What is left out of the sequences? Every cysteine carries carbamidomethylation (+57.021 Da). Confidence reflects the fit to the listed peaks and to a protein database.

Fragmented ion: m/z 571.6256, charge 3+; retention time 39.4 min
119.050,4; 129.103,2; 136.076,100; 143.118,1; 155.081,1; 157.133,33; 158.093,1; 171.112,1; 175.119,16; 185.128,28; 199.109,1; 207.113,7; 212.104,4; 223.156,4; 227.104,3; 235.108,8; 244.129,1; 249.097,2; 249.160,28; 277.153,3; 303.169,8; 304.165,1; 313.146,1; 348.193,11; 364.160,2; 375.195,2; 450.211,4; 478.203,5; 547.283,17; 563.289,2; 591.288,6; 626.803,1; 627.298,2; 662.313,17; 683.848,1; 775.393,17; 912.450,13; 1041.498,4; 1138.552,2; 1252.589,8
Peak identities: 175.119 y_1, 304.165 y_2, 375.195 y_3, 547.283 y_5, 662.313 y_6, 775.393 y_7, 912.450 y_8, 1041.498 y_9, 1138.552 y_10, 1252.589 y_12, 626.803 y_12 2+, 185.128 b_2, 348.193 b_3, 158.093 y_1-NH3, 157.133 a_2, 143.118 internal IG-CO, 155.081 internal GP, 171.112 internal IG, 199.109 internal PE-CO, 207.113 internal AY-CO, 212.104 internal GGP, 227.104 internal PE, 235.108 internal AY, 244.129 internal TAA, 249.160 internal YI-CO, 277.153 internal YI, 364.160 internal PEH, 136.076 immonium Y
Match: IAYIGGPEHIDTAAER (0.99)
Monoisotopic mass: 1711.8529 Da
Precursor mass error: +1.2 ppm
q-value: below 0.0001
Order not fixed by the main ion series: I1-A2, T12-A13

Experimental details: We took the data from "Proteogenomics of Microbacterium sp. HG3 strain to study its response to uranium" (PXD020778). Organism: Microbacterium sp. Conditions of this sample: strain: HG3. Digestion enzyme: trypsin. Instrument = Q Exactive HF.